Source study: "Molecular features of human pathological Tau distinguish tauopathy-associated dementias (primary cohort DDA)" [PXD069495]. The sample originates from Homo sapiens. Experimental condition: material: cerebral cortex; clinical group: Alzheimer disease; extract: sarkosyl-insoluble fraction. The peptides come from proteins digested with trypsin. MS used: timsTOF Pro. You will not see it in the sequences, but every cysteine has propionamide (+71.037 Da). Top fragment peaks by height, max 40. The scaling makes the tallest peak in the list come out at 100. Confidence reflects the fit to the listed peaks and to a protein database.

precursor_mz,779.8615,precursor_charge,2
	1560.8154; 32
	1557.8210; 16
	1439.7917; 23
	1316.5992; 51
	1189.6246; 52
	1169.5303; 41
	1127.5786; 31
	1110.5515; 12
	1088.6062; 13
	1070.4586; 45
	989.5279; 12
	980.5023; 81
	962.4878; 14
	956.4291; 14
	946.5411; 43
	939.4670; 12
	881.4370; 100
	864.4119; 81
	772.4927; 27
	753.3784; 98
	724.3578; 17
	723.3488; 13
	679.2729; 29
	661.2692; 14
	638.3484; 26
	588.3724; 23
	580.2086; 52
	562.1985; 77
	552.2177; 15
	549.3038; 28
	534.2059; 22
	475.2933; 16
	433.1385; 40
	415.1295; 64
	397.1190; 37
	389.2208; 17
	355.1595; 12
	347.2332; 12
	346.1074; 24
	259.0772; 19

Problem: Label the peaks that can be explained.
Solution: 259.0772 b2+ | 346.1074 b3+ | 415.1295 b4-H2O+ | 433.1385 b4+ | 552.2177 a5+ | 562.1985 b5-H2O+ | 580.2086 b5+ | 638.3484 y6+ | 661.2692 b6-H2O+ | 679.2729 b6+ | 724.3578 y13++ | 962.4878 y9-NH3+

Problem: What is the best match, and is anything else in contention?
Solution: [Gln->pyro-Glu]-QM[Oxidation]SSFVQNGSTFVK - secure, 99%

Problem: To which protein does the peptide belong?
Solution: Glycogen debranching enzyme (AGL, P35573), residues 1025 to 1038.

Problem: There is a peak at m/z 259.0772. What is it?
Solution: The signal at m/z 259.0772 is annotated b2+: the first 2 residues (QM), charge 1+.

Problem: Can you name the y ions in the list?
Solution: y6 and y13.

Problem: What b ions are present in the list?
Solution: b2, b3, b4, b5 and b6.